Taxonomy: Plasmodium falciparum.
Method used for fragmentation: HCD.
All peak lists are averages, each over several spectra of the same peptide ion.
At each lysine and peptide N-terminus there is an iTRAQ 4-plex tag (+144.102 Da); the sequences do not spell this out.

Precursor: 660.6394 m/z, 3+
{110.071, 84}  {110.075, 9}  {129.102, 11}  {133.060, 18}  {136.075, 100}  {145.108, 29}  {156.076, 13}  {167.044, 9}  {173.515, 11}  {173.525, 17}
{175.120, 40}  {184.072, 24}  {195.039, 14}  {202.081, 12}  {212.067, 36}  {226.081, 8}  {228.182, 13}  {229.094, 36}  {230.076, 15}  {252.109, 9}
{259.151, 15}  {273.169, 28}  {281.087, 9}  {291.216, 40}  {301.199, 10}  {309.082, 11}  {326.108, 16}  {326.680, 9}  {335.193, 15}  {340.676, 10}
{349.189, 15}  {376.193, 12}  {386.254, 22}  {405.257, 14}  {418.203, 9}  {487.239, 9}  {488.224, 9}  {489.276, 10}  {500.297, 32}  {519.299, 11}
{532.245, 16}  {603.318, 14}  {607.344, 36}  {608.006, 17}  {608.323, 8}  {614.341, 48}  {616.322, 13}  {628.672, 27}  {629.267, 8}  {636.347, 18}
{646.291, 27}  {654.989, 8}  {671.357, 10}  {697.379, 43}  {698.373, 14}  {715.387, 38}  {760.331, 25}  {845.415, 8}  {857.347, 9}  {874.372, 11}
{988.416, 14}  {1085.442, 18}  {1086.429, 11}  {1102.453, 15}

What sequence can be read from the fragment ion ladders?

At charge 3+, a precursor m/z of 660.6394 gives a neutral mass of 1978.896 Da.

y ladder from the C-terminus, baseline water + proton = 19.018:
y1 175.120: +156.102 = R
y3 418.203: +243.083 = a gap (could be D + Q, or E + N, or G + W, in either order)
y4 532.245: +114.042 = N
y5 646.291: +114.046 = N
y6 760.331: +114.040 = N
y7 874.372: +114.041 = N
y8 988.416: +114.044 = N
y9 1102.453: +114.037 = N
Taking the last y ion from MH+ leaves 877.45 = a gap that this step does not resolve

The b ladder begins at 1.007 (a proton) and is read from the N-terminus:
b1 273.169: +272.162 = Q with the terminal +144.10
b2 386.254: +113.085 = L/I
b3 500.297: +114.043 = N
b4 614.341: +114.044 = N
b5 715.387: +101.046 = T

b 715.387 plus y 1102.453 differs from the neutral mass plus two protons by 163.07 = Y

These singly charged ions give only part of the sequence: QLNNTYNNNNNN<243.083>R. I and L are not distinguished.

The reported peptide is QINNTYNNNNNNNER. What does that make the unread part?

The gap of 243.083 is NE, calculated 243.086.
Whole peptide: calculated 1978.896 Da, measured 1978.896.

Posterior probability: 0.99
Peak labels:
136.075,imm Y
145.108,whole tag
175.120,y1
229.094,int NN
273.169,b1
386.254,b2
418.203,y3
500.297,b3
532.245,y4
614.341,b4
629.267,y5-NH3
646.291,y5
697.379,b5-H2O
698.373,b5-NH3
715.387,b5
760.331,y6
857.347,y7-NH3
874.372,y7
988.416,y8
1085.442,y9-NH3
1086.429,y9-NH3 M+1
1102.453,y9